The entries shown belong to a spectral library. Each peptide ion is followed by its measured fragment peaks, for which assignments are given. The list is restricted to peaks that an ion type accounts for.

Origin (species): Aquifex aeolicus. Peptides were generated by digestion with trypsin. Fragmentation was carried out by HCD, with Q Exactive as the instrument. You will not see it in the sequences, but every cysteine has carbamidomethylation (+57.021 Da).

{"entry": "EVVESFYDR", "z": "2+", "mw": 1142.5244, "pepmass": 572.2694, "mz": [158.092,171.149,175.119,199.144,201.123,207.111,211.107,217.099,229.118,235.107,273.119,290.144,300.644,310.175,316.150,328.186,436.181,439.218,449.210,453.208,600.277,669.297,687.309,798.344,816.351,915.419], "intensity": [0.02,0.04,0.29,0.02,1.00,0.02,0.12,0.02,0.60,0.04,0.02,0.08,0.02,0.13,0.03,0.05,0.04,0.02,0.03,0.17,0.23,0.03,0.92,0.22,0.90,0.90], "ion": ["y1-NH3+","int VV-CO","y1+","int VV","a2+","int SF-CO","b2-H2O+","int SF-H2O","b2+","int SF","y2-NH3+","y2+","y4++","b3-H2O+","int VES","b3+","y3-NH3+","b4-H2O+","y7-H2O++","y3+","y4+","y5-H2O+","y5+","y6-H2O+","y6+","y7+"]}
Certainty: very strong